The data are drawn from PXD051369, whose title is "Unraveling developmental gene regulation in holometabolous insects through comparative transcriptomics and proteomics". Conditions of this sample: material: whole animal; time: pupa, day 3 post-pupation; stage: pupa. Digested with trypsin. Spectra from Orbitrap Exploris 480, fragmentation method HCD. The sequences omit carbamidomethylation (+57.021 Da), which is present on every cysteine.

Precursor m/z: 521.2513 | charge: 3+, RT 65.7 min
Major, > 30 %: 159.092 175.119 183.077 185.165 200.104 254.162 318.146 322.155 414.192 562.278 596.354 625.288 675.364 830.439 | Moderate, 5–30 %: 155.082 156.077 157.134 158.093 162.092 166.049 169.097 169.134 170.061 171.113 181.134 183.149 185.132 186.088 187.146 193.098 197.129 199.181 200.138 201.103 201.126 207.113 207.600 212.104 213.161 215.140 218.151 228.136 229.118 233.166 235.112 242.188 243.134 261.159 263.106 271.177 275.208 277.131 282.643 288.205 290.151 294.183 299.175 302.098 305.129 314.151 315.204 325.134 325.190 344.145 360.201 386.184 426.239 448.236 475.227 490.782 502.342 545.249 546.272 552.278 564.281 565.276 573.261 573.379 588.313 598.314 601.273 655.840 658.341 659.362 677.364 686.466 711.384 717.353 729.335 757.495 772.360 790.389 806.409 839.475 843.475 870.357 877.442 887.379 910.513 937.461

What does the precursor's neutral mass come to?
Result 1560.732 Da; calc: (m/z − 1.00728) × 3.

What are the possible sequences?
RPCPNFDLNCIR (prob. 0.99)

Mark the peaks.
y1 +R (175.119) | y2 +I (288.205) | y3 +C (448.236) | y4 +N (562.278) | y5 +L (675.364) | y6 +D (790.389) | y7 +F (937.461) | b2 +RP (254.162) | b3 +C (414.192) | b3 2+ (207.600) | b5 +PN (625.288) | b6 +F (772.360) | b7 +D (887.379) | y1-NH3 (158.093) | y2-NH3 (271.177) | y4-NH3 (545.249) | y5-NH3 (658.341) | b7-NH3 (870.357)

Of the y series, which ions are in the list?
y1, y2, y3, y4, y5, y6 and y7.

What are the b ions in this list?
b2, b3, b5, b6 and b7.